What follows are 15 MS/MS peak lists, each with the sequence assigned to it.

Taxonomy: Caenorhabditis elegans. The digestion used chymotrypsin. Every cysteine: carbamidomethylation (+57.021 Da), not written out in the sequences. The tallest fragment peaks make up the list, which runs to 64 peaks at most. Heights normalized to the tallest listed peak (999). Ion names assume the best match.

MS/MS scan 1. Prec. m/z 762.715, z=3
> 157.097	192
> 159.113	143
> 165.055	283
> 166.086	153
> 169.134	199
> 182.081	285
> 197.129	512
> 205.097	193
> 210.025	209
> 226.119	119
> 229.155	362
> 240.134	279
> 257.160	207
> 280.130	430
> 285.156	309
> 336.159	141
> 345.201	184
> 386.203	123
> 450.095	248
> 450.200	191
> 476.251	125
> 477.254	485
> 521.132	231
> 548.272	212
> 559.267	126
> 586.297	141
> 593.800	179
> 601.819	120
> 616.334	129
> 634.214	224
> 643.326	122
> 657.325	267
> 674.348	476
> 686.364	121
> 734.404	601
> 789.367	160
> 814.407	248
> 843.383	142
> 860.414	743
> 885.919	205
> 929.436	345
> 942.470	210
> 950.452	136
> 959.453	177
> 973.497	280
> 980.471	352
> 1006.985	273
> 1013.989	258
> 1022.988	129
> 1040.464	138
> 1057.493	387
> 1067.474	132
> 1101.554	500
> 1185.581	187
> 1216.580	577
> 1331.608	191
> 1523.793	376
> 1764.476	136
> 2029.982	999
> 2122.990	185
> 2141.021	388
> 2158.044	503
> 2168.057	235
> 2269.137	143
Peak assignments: 240.134: b2-NH3+, 257.160: b2+, 657.325: b11++, 674.348: y5+, 789.367: y6+, 843.383: y7-NH3+, 860.414: y7+, 973.497: y8+, 1006.985: y17-NH3++, 1013.989: b17++, 1101.554: y9+, 1185.581: b10+, 1216.580: y10+, 1331.608: y11+, 2029.982: y17+, 2141.021: y18-NH3+, 2158.044: y18+
Best hit: KQATERQLDDQIADREEQL (prob. 0.99)

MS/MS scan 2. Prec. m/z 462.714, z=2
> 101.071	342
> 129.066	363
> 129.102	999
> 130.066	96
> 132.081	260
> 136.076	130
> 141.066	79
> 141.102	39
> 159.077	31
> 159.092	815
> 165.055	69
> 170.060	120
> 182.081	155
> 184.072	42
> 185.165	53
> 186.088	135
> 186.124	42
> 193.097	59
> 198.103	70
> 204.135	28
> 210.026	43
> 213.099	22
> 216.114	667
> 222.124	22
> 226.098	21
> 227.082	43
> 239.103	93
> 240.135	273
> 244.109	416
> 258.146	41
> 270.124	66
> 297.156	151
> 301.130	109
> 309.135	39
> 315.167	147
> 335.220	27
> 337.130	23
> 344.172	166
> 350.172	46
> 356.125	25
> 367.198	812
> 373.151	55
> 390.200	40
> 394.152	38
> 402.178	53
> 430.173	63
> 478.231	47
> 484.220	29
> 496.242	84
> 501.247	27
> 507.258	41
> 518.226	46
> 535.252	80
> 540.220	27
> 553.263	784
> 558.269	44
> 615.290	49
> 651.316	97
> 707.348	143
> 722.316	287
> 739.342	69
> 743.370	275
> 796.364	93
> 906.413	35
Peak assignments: 101.071: a2+, 129.066: b2+, 136.076: Y immonium, 159.092: W immonium, 182.081: y1+, 186.088: b3+, 186.124: int(KG), 216.114: int(GW-CO), 239.103: y2+, 240.135: int(EK-H2O), 244.109: int(GW), 258.146: int(EK), 297.156: int(GEK-H2O), 301.130: int(GWG), 315.167: int(GEK), 350.172: y3-NH3+, 367.198: y3+, 373.151: int(WGE), 430.173: int(GWGE), 478.231: y4-H2O+, 496.242: y4+, 501.247: int(WGEK), 535.252: y5-H2O+, 540.220: b6-H2O+, 553.263: y5+, 722.316: y6-NH3+, 739.342: y6+, 796.364: y7+
Best hit: GAGWGEKGY (prob. 0.99)

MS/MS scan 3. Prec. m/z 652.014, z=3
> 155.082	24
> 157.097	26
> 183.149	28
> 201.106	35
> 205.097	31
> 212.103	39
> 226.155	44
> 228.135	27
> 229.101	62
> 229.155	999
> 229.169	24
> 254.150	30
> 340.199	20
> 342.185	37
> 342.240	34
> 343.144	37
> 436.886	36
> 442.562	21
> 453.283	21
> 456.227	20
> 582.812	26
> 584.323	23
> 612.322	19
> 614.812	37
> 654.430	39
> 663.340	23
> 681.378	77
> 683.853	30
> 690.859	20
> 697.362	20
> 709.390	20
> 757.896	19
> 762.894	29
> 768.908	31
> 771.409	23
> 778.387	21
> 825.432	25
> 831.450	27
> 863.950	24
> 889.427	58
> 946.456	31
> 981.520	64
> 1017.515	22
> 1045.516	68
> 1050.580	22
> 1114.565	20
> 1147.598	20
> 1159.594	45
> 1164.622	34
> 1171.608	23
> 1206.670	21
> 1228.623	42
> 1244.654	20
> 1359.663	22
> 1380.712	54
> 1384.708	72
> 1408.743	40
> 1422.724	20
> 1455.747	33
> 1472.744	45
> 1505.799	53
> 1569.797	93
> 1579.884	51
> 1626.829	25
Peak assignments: 155.082: int(GP), 157.097: b2+, 201.106: int(PM-CO), 205.097: int(FG), 212.103: int(NP), 226.155: a3+, 229.101: int(PM), 229.155: y2+, 254.150: b3+, 340.199: int(PKN), 342.185: int(PML), 342.240: y3+, 343.144: int(NPM), 456.227: int(NPML), 681.378: int(PKNPML), 683.853: b13-H2O++, 981.520: b10-CH4SO+, 1017.515: a10+, 1045.516: b10+, 1206.670: b12-CH4SO+, 1384.708: b13+
Best hit: VGPPFGKSM[Oxidation]QPKNPMLPL (prob. 0.90)

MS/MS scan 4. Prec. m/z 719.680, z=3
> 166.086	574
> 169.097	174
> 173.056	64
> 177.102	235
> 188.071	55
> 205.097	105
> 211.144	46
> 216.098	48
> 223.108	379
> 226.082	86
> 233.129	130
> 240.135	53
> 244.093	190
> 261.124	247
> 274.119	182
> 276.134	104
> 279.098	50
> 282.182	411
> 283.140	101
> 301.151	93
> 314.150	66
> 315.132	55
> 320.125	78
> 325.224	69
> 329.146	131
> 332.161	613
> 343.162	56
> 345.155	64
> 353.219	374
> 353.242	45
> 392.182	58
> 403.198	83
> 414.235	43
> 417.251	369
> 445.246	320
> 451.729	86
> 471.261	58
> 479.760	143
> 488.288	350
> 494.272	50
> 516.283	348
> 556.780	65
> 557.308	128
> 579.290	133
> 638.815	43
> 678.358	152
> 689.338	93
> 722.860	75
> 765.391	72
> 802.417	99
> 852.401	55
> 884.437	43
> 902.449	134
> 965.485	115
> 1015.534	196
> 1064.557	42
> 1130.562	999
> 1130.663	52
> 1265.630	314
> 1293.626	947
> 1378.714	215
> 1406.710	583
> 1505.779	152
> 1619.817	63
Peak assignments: 166.086: y1+, 173.056: b2+, 205.097: y2-H2O+, 216.098: int(NE-CO), 223.108: y2+, 226.082: int(NE-H2O), 244.093: int(NE), 279.098: int(DY), 301.151: a4+, 315.132: int(NEA), 320.125: y3-H2O+, 329.146: b4+, 343.162: int(VNE), 392.182: int(IDY), 451.729: b9++, 556.780: b11-H2O++, 579.290: b6+, 678.358: b7+, 765.391: b8+, 884.437: b9-H2O+, 902.449: b9+, 1015.534: b10+, 1130.562: b11+, 1265.630: a12+, 1293.626: b12+, 1378.714: a13+, 1406.710: b13+, 1505.779: b14+, 1619.817: b15+
Best hit: GDGVIHVSHIDYLVNEADGF (prob. 0.99)

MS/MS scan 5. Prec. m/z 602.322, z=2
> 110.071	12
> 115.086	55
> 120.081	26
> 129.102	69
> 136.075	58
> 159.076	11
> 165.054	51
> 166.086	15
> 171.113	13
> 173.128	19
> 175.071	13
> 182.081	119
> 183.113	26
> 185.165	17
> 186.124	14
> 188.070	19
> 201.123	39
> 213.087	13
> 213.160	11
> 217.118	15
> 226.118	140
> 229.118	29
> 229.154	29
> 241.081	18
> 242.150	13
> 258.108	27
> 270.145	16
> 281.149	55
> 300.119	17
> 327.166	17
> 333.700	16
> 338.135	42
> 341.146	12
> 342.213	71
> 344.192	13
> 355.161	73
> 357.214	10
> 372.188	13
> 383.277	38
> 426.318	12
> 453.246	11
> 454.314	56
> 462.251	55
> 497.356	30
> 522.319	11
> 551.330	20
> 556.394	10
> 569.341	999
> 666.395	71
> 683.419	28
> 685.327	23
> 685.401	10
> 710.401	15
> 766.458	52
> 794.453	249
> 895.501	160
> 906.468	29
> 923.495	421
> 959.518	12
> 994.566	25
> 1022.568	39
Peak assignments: 136.075: Y immonium, 182.081: y1+, 201.123: int(EV-CO), 213.087: int(DP), 226.118: int(PQ), 229.118: int(EV), 258.108: int(QE), 281.149: y2+, 333.700: b6++, 341.146: int(DPQ), 355.161: int(PQE), 383.277: b3+, 426.318: a4+, 453.246: b8-H2O++, 454.314: b4+, 462.251: b8++, 551.330: b5-H2O+, 569.341: b5+, 666.395: b6+, 766.458: a7+, 794.453: b7+, 895.501: a8+, 906.468: b8-NH3+, 923.495: b8+, 994.566: a9+, 1022.568: b9+
Best hit: RLIADPQEVY (prob. 0.99)

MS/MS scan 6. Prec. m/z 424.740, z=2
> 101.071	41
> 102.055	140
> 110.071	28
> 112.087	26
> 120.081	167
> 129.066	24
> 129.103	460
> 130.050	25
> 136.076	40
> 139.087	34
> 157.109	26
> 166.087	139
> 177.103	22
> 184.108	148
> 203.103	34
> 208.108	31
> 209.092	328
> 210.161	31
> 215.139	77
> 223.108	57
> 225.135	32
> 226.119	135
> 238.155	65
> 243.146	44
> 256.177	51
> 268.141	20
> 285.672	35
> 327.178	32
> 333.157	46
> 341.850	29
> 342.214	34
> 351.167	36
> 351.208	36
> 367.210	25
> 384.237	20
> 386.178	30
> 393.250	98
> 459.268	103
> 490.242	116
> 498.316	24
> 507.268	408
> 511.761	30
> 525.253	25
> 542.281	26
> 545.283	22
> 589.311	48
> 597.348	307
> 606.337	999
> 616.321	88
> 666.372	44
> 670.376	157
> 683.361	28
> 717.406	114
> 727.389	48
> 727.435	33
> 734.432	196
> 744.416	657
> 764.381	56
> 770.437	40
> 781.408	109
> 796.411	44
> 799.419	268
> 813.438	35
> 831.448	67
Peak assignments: 101.071: Q immonium, 112.087: R-NH3 immonium, 120.081: F immonium, 166.087: y1+, 223.108: y2+, 225.135: b2-H2O+, 226.119: b2-NH3+, 243.146: b2+, 333.157: y3-H2O+, 342.214: b3+, 351.167: y3+, 384.237: int(VRQ), 490.242: y4-NH3+, 498.316: b4+, 507.268: y4+, 589.311: y5-NH3+, 606.337: y5+, 666.372: b6-NH3+, 717.406: y6-NH3+, 734.432: y6+
Best hit: NKVRQGF (prob. 0.99)

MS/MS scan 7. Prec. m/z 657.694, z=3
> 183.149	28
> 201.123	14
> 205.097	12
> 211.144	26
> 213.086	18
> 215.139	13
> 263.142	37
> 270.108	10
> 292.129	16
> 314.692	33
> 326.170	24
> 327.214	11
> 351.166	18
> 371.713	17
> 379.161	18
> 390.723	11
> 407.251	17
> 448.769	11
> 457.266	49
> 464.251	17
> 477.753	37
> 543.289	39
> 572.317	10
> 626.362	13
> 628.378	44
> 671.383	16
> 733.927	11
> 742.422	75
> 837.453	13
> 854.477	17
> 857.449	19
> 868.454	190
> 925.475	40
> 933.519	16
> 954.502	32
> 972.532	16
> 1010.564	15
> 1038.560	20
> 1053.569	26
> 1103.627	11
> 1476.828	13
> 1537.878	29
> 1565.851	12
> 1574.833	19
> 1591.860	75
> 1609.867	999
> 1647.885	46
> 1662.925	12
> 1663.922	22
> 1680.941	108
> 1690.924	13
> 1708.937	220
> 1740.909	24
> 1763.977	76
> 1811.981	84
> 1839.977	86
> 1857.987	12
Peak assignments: 183.149: int(LP-CO), 201.123: int(SL), 211.144: int(LP), 213.086: int(PD), 263.142: y2+, 270.108: int(PDG), 326.170: int(LPD), 327.214: b3+, 543.289: b5+, 868.454: b8+, 925.475: b9+, 933.519: y8+, 1010.564: a10+, 1038.560: b10+, 1103.627: y10+, 1476.828: b14-H2O+, 1591.860: b15-H2O+, 1609.867: b15+, 1680.941: a16+, 1690.924: b16-H2O+, 1708.937: b16+, 1811.981: a17+, 1839.977: b17+
Best hit: GIRESLPDGIKRATDVML (prob. 0.90)

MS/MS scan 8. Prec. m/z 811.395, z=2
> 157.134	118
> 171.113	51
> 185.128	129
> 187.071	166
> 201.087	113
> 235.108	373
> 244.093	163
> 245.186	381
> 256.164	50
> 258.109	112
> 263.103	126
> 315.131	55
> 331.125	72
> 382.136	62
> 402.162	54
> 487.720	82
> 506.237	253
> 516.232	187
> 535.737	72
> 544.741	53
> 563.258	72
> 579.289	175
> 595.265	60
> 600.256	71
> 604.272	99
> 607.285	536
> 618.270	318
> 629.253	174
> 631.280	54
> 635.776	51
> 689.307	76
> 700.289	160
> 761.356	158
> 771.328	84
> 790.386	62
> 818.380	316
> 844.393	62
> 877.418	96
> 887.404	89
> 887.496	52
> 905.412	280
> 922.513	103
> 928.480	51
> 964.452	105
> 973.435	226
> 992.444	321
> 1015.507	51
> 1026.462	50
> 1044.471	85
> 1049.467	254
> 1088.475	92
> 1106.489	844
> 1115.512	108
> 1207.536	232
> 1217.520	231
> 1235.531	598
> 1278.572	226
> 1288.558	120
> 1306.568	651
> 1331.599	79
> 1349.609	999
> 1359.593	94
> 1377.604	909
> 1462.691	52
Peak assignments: 157.134: int(AL-CO), 185.128: int(AL), 187.071: int(GE), 201.087: int(EA), 235.108: a2+, 244.093: int(GGE), 245.186: y2+, 256.164: int(AAL), 258.109: int(GEA), 263.103: b2+, 315.131: int(GGEA), 331.125: int(SGGE), 487.720: b10-H2O++, 506.237: b4+, 516.232: b11-H2O++, 544.741: b12-H2O++, 579.289: a5+, 607.285: b5+, 618.270: b13++, 689.307: b15++, 761.356: b7+, 790.386: a8+, 818.380: b8+, 877.418: a9+, 887.404: b9-H2O+, 905.412: b9+, 964.452: a10+, 992.444: b10+, 1015.507: y12+, 1049.467: b11+, 1088.475: b12-H2O+, 1106.489: b12+, 1207.536: a13+, 1217.520: b13-H2O+, 1235.531: b13+, 1278.572: a14+, 1288.558: b14-H2O+, 1306.568: b14+, 1349.609: a15+, 1359.593: b15-H2O+, 1377.604: b15+
Best hit: DFSRTPGGSSGGEAALL (prob. 0.99)

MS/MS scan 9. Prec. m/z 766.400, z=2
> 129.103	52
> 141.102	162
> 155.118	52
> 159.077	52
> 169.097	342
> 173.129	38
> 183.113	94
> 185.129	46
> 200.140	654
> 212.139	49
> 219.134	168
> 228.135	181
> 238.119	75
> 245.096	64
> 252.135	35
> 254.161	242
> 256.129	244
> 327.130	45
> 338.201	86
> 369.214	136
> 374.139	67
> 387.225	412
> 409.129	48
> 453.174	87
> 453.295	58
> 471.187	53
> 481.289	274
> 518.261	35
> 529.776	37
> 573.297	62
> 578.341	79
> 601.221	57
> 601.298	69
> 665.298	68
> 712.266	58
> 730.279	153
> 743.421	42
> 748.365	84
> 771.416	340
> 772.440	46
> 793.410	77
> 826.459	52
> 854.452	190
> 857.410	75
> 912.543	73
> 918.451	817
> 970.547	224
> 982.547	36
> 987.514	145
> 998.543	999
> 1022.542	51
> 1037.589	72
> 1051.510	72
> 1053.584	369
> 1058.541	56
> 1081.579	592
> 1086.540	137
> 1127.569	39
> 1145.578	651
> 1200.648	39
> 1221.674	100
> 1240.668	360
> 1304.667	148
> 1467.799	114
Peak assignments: 200.140: a2+, 219.134: y2+, 228.135: b2+, 238.119: int(PAS-H2O), 256.129: int(PAS), 369.214: y4-H2O+, 374.139: int(PEM[Oxidation]), 387.225: y4+, 453.295: a4+, 481.289: b4+, 518.261: int(PPPPE), 573.297: b10++, 578.341: b5+, 665.298: int(PPPPEM[Oxidation]), 772.440: b7+, 793.410: y8-CH4SO+, 857.410: y8+, 970.547: a9+, 987.514: y10-CH4SO+, 998.543: b9+, 1051.510: y10+, 1081.579: b10-CH4SO+, 1127.569: b10-H2O+, 1145.578: b10+, 1240.668: y12-CH4SO+, 1304.667: y12+
Best hit: NLPRPPPPEM[Oxidation]PASL (prob. 0.99)

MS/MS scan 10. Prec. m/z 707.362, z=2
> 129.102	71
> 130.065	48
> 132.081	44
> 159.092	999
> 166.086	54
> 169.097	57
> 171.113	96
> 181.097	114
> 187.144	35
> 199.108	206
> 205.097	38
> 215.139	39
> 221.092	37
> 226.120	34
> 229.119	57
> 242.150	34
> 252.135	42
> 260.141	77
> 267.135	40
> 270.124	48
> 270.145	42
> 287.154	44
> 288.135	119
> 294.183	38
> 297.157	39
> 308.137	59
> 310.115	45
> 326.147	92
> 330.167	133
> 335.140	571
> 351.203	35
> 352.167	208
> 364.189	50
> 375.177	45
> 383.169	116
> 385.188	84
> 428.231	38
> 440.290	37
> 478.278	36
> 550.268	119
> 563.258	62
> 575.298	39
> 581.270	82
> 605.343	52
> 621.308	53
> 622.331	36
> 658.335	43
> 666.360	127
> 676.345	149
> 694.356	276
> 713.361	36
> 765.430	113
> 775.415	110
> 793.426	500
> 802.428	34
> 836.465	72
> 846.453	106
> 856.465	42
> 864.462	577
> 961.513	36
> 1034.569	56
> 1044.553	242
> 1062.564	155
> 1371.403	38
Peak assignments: 159.092: W immonium, 166.086: y1+, 169.097: int(AP), 171.113: int(VA), 181.097: int(PT-H2O), 187.144: int(TL-CO), 199.108: int(PT), 215.139: int(TL), 252.135: int(APT-H2O), 260.141: int(TW-CO), 270.124: int(TW-H2O), 270.145: int(APT), 288.135: int(TW), 308.137: b3-H2O+, 326.147: b3+, 352.167: y2+, 383.169: b4+, 385.188: int(PTW), 550.268: y4+, 563.258: b6-H2O+, 581.270: b6+, 621.308: y5+, 666.360: a7+, 676.345: b7-H2O+, 694.356: b7+, 765.430: a8+, 775.415: b8-H2O+, 793.426: b8+, 836.465: a9+, 846.453: b9-H2O+, 864.462: b9+, 961.513: b10+, 1034.569: a11+, 1044.553: b11-H2O+, 1062.564: b11+
Best hit: TSHGPTLVAPTWF (prob. 0.99)

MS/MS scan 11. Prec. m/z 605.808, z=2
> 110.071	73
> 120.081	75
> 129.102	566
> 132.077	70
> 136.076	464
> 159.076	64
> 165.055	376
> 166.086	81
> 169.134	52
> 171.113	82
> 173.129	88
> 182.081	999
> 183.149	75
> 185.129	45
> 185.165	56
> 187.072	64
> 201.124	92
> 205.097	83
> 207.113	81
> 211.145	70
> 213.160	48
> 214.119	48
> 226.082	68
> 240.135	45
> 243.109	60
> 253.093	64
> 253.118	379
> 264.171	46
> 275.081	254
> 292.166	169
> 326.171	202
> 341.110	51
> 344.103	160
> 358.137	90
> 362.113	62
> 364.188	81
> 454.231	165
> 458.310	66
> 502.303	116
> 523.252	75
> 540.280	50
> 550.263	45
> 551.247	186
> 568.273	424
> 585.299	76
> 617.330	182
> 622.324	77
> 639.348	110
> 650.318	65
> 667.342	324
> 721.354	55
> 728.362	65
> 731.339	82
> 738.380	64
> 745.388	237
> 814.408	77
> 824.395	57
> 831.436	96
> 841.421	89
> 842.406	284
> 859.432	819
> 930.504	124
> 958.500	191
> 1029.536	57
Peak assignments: 136.076: Y immonium, 171.113: int(VA), 182.081: y1+, 183.149: int(PL-CO), 211.145: int(PL), 214.119: int(NV), 243.109: int(QN), 253.118: y2+, 264.171: a2+, 292.166: b2+, 326.171: int(PLD), 358.137: int(DQN), 454.231: int(PLDQ), 502.303: b4+, 568.273: int(PLDQN), 617.330: b5+, 667.342: int(PLDQNV), 728.362: b6-NH3+, 745.388: b6+, 831.436: a7+, 841.421: b7-H2O+, 842.406: b7-NH3+, 859.432: b7+, 930.504: a8+, 958.500: b8+, 1029.536: b9+
Best hit: KYPLDQNVAY (prob. 0.99)

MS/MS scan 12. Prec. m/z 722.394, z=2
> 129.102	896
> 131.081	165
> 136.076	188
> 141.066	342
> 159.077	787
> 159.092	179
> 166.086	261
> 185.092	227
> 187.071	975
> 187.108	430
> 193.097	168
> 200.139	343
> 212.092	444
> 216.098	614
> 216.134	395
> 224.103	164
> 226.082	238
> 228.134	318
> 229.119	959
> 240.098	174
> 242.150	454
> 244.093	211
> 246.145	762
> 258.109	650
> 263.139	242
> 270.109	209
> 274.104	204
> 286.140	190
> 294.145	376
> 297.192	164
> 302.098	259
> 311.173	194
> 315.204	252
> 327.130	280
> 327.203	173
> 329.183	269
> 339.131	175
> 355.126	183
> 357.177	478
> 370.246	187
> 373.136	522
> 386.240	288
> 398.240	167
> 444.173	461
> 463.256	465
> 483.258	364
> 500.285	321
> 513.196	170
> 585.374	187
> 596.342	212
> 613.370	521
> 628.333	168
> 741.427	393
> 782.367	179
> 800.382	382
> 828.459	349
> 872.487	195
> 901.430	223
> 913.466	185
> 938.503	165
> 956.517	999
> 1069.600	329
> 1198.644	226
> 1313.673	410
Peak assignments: 216.134: b2+, 228.134: y2-H2O+, 229.119: y2-NH3+, 246.145: y2+, 297.192: b3-H2O+, 311.173: int(IQS-H2O), 315.204: b3+, 329.183: int(IQS), 357.177: y3-H2O+, 386.240: b4+, 398.240: int(VANI), 483.258: b5-NH3+, 500.285: b5+, 585.374: a6+, 596.342: b6-NH3+, 613.370: b6+, 741.427: b7+, 828.459: b8+, 938.503: b9-H2O+, 956.517: b9+, 1069.600: b10+, 1198.644: b11+
Best hit: SKVANIQSQLENL (prob. 0.99)

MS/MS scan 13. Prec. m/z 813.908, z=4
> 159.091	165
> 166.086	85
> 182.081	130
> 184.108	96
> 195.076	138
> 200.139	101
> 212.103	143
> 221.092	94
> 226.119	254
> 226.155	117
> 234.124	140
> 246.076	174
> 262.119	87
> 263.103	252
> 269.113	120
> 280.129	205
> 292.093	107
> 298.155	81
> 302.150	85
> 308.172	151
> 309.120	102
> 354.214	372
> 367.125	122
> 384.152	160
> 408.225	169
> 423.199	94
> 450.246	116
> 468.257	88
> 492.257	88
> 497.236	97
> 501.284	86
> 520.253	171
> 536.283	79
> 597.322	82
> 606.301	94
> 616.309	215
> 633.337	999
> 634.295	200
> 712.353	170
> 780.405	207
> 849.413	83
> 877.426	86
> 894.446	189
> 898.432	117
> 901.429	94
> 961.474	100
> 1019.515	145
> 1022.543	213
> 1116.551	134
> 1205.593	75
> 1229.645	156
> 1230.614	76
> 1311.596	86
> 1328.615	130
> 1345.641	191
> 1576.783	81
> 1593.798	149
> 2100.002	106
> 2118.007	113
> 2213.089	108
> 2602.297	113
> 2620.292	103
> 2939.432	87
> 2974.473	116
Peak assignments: 159.091: W immonium, 166.086: y1+, 184.108: a2+, 195.076: b2-NH3+, 200.139: int(AK), 212.103: b2+, 226.119: int(PGA), 226.155: int(PK), 262.119: y2-H2O+, 263.103: y2-NH3+, 280.129: y2+, 302.150: int(FPG), 308.172: int(GIH), 309.120: b3-H2O+, 354.214: int(PGAK), 367.125: b4-NH3+, 384.152: b4+, 408.225: y3+, 423.199: int(DGIH), 468.257: int(PGAKN), 492.257: int(HPKE), 497.236: b5+, 520.253: int(PDGIH), 536.283: y5+, 597.322: int(PKELE), 606.301: a6+, 616.309: y6-NH3+, 633.337: y6+, 634.295: b6+, 712.353: int(PKELED), 780.405: y7+, 877.426: y8-NH3+, 894.446: y8+, 1022.543: y9+, 1230.614: b11+, 1328.615: b12-NH3+, 1345.641: b12+, 1576.783: y15-NH3+, 1593.798: y15+, 2118.007: b19+, 2620.292: b23+
Best hit: NPDGIHPKELEDWKDANGTIKNFPGAKNF (prob. 0.99)

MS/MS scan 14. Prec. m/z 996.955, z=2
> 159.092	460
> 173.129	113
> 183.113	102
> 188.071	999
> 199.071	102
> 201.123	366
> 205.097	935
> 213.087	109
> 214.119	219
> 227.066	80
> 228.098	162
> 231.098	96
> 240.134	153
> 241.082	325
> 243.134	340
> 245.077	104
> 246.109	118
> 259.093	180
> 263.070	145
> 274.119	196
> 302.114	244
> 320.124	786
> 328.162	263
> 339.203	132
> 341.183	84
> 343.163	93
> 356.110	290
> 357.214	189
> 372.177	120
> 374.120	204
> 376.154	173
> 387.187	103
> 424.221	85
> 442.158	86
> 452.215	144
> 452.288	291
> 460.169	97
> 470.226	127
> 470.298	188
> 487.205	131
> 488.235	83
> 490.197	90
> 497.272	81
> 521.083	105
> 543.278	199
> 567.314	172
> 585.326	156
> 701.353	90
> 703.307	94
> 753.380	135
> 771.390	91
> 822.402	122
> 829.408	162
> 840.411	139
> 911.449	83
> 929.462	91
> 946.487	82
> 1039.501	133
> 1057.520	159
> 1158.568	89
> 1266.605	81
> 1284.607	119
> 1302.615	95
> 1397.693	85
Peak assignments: 159.092: W immonium, 201.123: a2+, 205.097: y1+, 227.066: int(ED-H2O), 228.098: int(TGS-H2O), 231.098: int(EE-CO), 241.082: int(EE-H2O), 243.134: int(LE), 245.077: int(ED), 246.109: int(TGS), 259.093: int(EE), 302.114: y2-H2O+, 320.124: y2+, 339.203: b3-H2O+, 356.110: int(EED-H2O), 357.214: b3+, 372.177: int(LEE), 374.120: int(EED), 387.187: int(GSLE), 452.288: b4-H2O+, 470.298: b4+, 487.205: int(LEED), 567.314: b5-H2O+, 585.326: b5+, 753.380: b7-H2O+, 771.390: b7+, 840.411: b8-H2O+, 911.449: b9-H2O+, 929.462: b9+, 1039.501: b10-H2O+, 1057.520: b10+, 1158.568: b11+, 1284.607: b13-H2O+, 1302.615: b13+, 1397.693: b14-H2O+
Best hit: EVKIDGESAQTGSLEEDW (prob. 0.99)

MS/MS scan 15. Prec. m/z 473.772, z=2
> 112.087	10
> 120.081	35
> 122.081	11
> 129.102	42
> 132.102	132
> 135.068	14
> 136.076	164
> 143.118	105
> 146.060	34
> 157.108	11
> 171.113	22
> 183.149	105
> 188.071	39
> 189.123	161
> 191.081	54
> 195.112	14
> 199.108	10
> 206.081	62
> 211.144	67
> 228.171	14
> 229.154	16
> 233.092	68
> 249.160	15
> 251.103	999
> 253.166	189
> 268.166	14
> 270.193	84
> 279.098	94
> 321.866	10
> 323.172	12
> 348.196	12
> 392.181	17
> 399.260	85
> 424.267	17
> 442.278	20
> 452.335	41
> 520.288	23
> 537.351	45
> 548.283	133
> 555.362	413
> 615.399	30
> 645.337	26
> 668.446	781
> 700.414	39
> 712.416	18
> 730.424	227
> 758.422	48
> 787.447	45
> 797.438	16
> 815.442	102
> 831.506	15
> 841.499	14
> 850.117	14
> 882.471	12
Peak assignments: 112.087: R-NH3 immonium, 132.102: y1+, 136.076: Y immonium, 171.113: y2-H2O+, 183.149: int(PI-CO), 189.123: y2+, 211.144: int(PI), 251.103: a2+, 268.166: int(PIG), 270.193: int(LR), 279.098: b2+, 323.172: b5++, 392.181: b3+, 399.260: y4+, 424.267: int(RPIG), 520.288: a4+, 548.283: b4+, 555.362: y5+, 645.337: b5+, 668.446: y6+, 730.424: a6+, 758.422: b6+, 787.447: a7+, 797.438: b7-H2O+, 815.442: b7+, 831.506: y7+
Best hit: DYLRPIGL (prob. 0.99)